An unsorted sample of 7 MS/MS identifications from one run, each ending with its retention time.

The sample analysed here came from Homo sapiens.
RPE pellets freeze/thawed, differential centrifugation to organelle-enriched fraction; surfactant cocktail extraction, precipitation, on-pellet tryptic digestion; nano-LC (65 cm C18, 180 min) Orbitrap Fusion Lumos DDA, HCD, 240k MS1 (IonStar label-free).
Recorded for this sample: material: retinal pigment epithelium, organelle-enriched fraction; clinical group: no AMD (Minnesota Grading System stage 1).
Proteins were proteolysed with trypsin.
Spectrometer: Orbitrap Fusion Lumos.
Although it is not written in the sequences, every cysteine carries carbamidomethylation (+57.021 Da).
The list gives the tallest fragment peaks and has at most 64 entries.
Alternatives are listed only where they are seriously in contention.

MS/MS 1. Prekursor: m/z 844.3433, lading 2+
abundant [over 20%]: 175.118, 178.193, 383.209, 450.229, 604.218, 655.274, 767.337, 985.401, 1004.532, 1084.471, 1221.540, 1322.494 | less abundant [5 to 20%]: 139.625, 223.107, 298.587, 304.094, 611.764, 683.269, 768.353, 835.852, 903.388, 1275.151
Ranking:
1. DMGYHVSMMADSTSR | 0.99
Marked peaks: 175.118 = y1, 304.094 = b3, 450.229 = y4, 604.218 = b5, 767.337 = y7, 985.401 = y9, 1084.471 = y10, 1221.540 = y11
tR = 51.5 min

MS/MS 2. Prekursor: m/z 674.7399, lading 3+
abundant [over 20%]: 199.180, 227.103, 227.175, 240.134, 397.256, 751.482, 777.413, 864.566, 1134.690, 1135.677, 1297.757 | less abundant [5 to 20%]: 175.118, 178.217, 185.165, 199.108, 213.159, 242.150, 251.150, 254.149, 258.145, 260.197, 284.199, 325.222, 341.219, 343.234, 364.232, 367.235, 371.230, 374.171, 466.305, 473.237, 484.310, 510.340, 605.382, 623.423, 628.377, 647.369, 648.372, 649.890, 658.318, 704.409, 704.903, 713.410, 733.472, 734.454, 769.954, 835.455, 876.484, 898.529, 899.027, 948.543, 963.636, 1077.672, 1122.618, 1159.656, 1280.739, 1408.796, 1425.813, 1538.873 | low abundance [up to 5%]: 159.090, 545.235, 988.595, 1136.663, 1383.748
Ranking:
1. LLGTVIQYGNVIQLLHLK | 0.99
Marked peaks: 185.165 = internal-VI-CO, 199.180 = a2, 213.159 = internal-VI, 227.175 = b2, 240.134 = internal-GTV-H2O, 242.150 = internal-IQ, 251.150 = internal-LH, 258.145 = internal-GTV, 260.197 = y2, 284.199 = b3, 341.219 = internal-VIQ, 364.232 = internal-LLH, 367.235 = b4-H2O, 371.230 = internal-LGTV, 397.256 = y3, 466.305 = b5-H2O, 484.310 = b5, 510.340 = y4, 623.423 = y5, 704.903 = y12-NH3²⁺, 713.410 = y12²⁺, 734.454 = y6-NH3, 751.482 = y6, 769.954 = y13²⁺, 864.566 = y7, 898.529 = y16²⁺, 899.027 = y16²⁺ M+1, 963.636 = y8, 1077.672 = y9, 1134.690 = y10, 1280.739 = y11-NH3, 1297.757 = y11, 1408.796 = y12-NH3, 1425.813 = y12
tR = 139.9 min

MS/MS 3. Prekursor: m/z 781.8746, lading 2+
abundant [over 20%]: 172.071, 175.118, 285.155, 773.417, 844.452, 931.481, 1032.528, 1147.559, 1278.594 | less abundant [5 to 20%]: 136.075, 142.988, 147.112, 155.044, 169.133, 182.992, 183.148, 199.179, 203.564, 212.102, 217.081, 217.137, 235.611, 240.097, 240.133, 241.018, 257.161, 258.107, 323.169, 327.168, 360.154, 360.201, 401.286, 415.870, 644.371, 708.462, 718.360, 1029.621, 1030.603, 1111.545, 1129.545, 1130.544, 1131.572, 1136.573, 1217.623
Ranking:
1. GNLMDTSAEQDLIR | 0.99
Marked peaks: 155.044 = b2-NH3, 172.071 = b2, 175.118 = y1, 217.081 = internal-DT, 240.097 = internal-EQ-H2O, 257.161 = a3, 258.107 = internal-EQ, 285.155 = b3, 401.286 = y3, 644.371 = y5, 773.417 = y6, 844.452 = y7, 931.481 = y8, 1032.528 = y9, 1129.545 = y10-H2O, 1130.544 = y10-H2O M+1, 1147.559 = y10, 1278.594 = y11
tR = 75.2 min

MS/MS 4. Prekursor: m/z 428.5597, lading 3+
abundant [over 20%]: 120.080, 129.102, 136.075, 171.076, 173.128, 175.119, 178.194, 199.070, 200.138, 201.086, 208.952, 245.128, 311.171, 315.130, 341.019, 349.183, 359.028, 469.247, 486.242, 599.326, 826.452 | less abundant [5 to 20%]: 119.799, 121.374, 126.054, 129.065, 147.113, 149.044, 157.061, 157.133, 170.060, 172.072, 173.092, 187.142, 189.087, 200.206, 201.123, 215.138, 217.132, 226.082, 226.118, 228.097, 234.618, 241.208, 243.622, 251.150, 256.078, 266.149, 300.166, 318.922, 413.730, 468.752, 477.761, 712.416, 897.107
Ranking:
1. ESLQNLLHSSR | 0.99
Marked peaks: 175.119 = y1, 189.087 = a2, 199.070 = b2-H2O, 234.618 = y4-H2O²⁺, 243.622 = y4²⁺, 245.128 = y2-NH3, 300.166 = y5²⁺, 349.183 = y3, 413.730 = y7²⁺, 468.752 = y8-H2O²⁺, 469.247 = y8-NH3²⁺, 477.761 = y8²⁺, 486.242 = y4, 599.326 = y5, 712.416 = y6, 826.452 = y7
tR = 49.1 min

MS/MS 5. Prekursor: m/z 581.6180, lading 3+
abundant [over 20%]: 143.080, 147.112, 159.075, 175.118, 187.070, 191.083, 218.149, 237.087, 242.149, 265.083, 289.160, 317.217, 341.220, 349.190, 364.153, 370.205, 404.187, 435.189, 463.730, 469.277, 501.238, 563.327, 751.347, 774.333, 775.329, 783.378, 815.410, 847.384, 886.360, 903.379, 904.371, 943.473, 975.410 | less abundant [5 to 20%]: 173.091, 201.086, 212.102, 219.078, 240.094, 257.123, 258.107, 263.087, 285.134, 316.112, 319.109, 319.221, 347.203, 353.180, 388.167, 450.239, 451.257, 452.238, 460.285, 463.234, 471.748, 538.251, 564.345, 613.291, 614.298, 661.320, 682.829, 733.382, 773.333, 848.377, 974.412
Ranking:
1. LQHFQELGEEKDNR | 0.99
Marked peaks: 175.118 = y1, 242.149 = b2, 289.160 = y2, 404.187 = y3, 501.238 = y12³⁺, 661.320 = y5, 682.829 = y11²⁺, 751.347 = y12²⁺, 773.333 = y6-NH3, 783.378 = b6, 847.384 = y7
tR = 27.2 min

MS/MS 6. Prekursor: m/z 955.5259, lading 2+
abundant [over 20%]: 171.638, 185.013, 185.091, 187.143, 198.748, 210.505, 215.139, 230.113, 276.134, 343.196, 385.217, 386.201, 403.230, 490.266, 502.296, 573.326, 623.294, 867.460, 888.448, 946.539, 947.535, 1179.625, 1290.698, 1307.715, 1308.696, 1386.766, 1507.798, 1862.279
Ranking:
1. TLQFIQQLAHDLVQQK | 0.99
Marked peaks: 187.143 = a2, 215.139 = b2, 276.134 = internal-QF, 343.196 = b3, 385.217 = y3-H2O, 386.201 = y3-NH3, 403.230 = y3, 490.266 = b4, 502.296 = y4, 867.460 = y7, 946.539 = precursor-H2O²⁺, 1179.625 = y10, 1290.698 = y11-NH3, 1307.715 = y11, 1507.798 = b13
tR = 134.0 min

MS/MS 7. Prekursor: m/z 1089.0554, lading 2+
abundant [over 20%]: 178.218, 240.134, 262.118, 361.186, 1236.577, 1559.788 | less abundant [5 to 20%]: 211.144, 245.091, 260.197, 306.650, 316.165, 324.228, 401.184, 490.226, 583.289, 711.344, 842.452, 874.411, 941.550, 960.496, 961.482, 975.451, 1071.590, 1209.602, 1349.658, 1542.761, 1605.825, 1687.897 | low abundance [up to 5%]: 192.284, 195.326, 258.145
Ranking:
1. FNVEKPLIFNTYQCYLK | 0.99
Marked peaks: 211.144 = internal-PL, 240.134 = internal-EK-H2O, 245.091 = b2-NH3, 258.145 = internal-EK, 260.197 = y2, 262.118 = b2, 324.228 = internal-PLI, 361.186 = b3, 490.226 = b4, 583.289 = y4, 711.344 = y5, 874.411 = y6, 941.550 = b8, 975.451 = y7, 1071.590 = b9-NH3, 1236.577 = y9, 1349.658 = y10, 1542.761 = y12-NH3, 1559.788 = y12, 1687.897 = y13
tR = 107.7 min